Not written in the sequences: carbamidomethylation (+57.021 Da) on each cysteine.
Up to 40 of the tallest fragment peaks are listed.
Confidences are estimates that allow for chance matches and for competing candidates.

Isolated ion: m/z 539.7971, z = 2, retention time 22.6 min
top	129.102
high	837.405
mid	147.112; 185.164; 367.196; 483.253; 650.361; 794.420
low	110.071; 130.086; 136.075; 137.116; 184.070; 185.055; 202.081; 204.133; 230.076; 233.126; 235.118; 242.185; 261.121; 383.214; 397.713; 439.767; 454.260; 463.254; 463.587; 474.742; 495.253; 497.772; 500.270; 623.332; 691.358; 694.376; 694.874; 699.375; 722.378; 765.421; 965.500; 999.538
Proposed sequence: LKDNLQGYK, 99%
Modified residues: none | Monoisotopic mass: 1077.5819 Da | Backbone bonds with an ion: 6 of 8 | From protein: TBC1 domain family member 2B (TBC1D2B, Q9UPU7) | Species: Homo sapiens | Neutral mass: 1077.580 Da
Ion assignments: y1 147.112 | y3 367.196 | y4 495.253 | y6 722.378 | y7 837.405 | y8 965.500 | y8^2+ 483.253 | b2 242.185 | y1-H2O 129.102 | y1-NH3 130.086 | y8-NH3^2+ 474.742 | imm. Y 136.075

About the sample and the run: Species sampled: Homo sapiens. Sample details: extract: whole proteome; method: triplex SILAC (light/medium/heavy), basic reversed-phase fractionation, Q Exactive; silac mix: light lenalidomide 1 uM, medium lenalidomide 10 uM, heavy DMSO; fraction: 19. The digestion used trypsin. Note that fragmentation was by HCD.